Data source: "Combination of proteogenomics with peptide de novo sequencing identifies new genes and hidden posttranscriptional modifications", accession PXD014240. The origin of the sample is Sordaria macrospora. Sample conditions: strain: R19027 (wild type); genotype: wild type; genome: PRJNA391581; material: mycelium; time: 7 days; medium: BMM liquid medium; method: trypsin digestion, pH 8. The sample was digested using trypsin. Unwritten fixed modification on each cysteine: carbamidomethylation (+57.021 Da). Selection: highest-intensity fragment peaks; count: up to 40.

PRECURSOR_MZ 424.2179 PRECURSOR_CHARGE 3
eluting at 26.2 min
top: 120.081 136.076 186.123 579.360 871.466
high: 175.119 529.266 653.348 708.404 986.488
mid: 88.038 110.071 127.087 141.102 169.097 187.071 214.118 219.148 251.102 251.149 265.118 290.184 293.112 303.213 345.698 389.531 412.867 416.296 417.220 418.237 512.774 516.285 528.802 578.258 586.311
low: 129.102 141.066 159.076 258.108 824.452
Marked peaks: a2 at 186.123 | y6 at 871.466 | imm. Y at 136.076 | y4 at 579.360 | y5 at 708.404 | y1 at 175.119 | y7 at 986.488 | y8^2 at 529.266 | y3 at 416.296 | y2 at 303.213 | b2 at 214.118 | y5-H2O^2 at 345.698 | YE internal at 293.112 | y4^2 at 290.184 | AD internal at 187.071 | imm. D at 88.038 | YE-CO internal at 265.118 | AD-CO internal at 159.076
Peptide matches:
#1 NVADYEYLKR - 99%
PTMs: none
Elemental formula: C57H87N15O18
Monoisotopic mass: 1269.6354 Da
Cleavages seen: 8 of 9
Neutral mass: 1269.632 Da
Residues whose order the peaks leave open: N1-V2